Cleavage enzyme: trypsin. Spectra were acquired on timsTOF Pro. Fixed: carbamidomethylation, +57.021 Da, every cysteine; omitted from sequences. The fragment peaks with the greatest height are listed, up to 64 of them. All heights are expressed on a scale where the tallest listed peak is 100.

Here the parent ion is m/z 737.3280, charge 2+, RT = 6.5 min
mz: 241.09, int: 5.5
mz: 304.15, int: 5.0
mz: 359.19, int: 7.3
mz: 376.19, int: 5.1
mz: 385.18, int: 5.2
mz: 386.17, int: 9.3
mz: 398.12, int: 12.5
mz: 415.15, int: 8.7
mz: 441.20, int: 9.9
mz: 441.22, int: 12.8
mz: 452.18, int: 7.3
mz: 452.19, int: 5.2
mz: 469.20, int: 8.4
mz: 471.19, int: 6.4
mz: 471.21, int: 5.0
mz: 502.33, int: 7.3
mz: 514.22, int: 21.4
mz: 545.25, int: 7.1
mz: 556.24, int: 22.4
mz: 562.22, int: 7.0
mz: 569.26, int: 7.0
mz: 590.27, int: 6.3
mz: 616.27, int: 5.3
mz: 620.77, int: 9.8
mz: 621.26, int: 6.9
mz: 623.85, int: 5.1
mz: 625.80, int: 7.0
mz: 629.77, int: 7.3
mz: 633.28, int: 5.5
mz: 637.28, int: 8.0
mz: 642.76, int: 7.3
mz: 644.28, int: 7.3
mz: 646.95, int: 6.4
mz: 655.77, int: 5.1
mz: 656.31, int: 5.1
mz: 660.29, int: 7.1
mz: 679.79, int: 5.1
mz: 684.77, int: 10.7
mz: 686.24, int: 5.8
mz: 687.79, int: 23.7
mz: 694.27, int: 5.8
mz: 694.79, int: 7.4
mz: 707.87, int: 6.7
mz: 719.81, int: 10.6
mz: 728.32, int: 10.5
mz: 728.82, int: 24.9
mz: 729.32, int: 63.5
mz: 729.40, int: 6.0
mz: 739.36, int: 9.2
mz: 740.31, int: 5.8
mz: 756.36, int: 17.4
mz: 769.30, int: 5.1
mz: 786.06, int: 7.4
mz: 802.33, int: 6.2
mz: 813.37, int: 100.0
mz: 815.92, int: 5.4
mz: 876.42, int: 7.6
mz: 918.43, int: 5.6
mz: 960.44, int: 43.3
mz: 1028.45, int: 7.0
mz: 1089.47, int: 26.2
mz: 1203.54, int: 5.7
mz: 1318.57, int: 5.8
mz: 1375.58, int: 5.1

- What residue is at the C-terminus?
  That is arginine (R).

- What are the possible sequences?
  VGNNEFGTVDHER (prob. 99%)

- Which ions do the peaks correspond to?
  y2 +ER at 304.15, y3 +H at 441.22, y4 +D at 556.24, y6 +TV at 756.36, y7 +G at 813.37, y8 +F at 960.44, y9 +E at 1089.47, y9 2+ at 545.25, y10 +N at 1203.54, y12 2+ +GN at 687.79, b4 at 385.18, b5 +E at 514.22, b9 at 918.43, b8-NH3 at 802.33, precursor-H2O 2+ at 728.32, precursor-NH3 2+ at 728.82, int. GNNE at 415.15

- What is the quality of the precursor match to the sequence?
  The error is -15.6 ppm, given a calculated m/z of 737.3395.